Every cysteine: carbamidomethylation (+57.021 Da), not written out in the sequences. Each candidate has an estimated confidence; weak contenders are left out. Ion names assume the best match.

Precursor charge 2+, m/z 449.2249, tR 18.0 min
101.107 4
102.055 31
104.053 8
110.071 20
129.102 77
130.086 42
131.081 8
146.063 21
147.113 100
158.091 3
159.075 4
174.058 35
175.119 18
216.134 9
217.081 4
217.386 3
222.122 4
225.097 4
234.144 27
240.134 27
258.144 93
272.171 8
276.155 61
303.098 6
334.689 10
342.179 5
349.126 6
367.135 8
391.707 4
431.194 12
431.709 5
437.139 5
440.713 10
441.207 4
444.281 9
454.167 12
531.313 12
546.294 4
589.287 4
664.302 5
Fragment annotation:
| m/z | ion |
|---|---|
| 147.113 | y1 |
| 129.102 | y1-H2O |
| 130.086 | y1-NH3 |
| 234.144 | y2 |
| 110.071 | H immonium |
| 531.313 | y5 |
| 454.167 | b4 |
| 440.713 | p-NH3(2+) |
| 334.689 | y6(2+) |
| 444.281 | y4 |
| 216.134 | y2-H2O |
| 367.135 | b3 |
| 349.126 | b3-H2O |
| 437.139 | b4-NH3 |
| 664.302 | b6 |
| 391.707 | y7(2+) |
| 101.107 | K immonium |
Matches: {"DNHSPISK": 0.99}
Modifications: none | Formula: C37H60N12O14 | Calculated mass: 896.4352 Da | Explained intensity: 49% | Backbone bonds with an ion: 6 of 7 | From protein: Contactin-1 (CNTN1, Q12860) | Protein positions: 629-636 | Residues the ladder does not order: P5-I6

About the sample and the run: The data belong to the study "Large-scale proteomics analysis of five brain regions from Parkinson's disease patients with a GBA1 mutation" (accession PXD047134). The specimen is from Homo sapiens. The sample: material: brain tissue; clinical group: idiopathic Parkinson's disease. Proteins were cut into peptides with trypsin. Note that the data were acquired on Q Exactive HF with HCD fragmentation.